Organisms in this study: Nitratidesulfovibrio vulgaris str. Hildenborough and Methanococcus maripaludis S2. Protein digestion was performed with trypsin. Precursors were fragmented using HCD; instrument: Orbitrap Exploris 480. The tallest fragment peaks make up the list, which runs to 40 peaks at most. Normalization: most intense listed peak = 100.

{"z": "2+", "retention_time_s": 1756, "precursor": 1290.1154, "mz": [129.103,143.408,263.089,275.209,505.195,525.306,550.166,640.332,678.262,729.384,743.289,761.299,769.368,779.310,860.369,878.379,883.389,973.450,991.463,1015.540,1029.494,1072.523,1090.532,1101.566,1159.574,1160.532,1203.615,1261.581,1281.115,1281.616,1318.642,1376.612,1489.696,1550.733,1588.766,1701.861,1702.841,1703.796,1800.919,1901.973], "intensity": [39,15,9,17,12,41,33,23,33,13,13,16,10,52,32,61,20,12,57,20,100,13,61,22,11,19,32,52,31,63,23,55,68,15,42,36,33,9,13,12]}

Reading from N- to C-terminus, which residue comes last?
Lysine (K).

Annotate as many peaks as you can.
275.209 -> y_2, 525.306 -> y_4, 640.332 -> y_5, 1029.494 -> y_8, 1160.532 -> y_9, 1261.581 -> y_10, 1376.612 -> y_11, 1489.696 -> y_12, 1588.766 -> y_13, 1701.861 -> y_14, 1800.919 -> y_15, 1901.973 -> y_16, 1015.540 -> y_17 2+, 1101.566 -> y_19 2+, 263.089 -> b_2, 550.166 -> b_5, 678.262 -> b_6, 779.310 -> b_7, 878.379 -> b_8, 991.463 -> b_9, 1090.532 -> b_10, 1203.615 -> b_11, 1318.642 -> b_12, 1550.733 -> b_14, 129.103 -> y_1-H2O, 761.299 -> b_7-H2O, 860.369 -> b_8-H2O, 973.450 -> b_9-H2O, 1072.523 -> b_10-H2O, 1281.115 -> p-H2O 2+, 505.195 -> internal-PYED, 1281.616 -> p-H2O 2+ iso1

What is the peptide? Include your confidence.
MMDGDKTVLVIDTMPYEDSYKK - 99%

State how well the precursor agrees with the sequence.
Computed m/z 1290.1075, giving +6.1 ppm error.

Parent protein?
Rhodanese-like domain protein (DVU_2752, Q727V2, Nitratidesulfovibrio vulgaris), residues 60 to 81.

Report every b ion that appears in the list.
b2, b5, b6, b7, b8, b9, b10, b11, b12 and b14.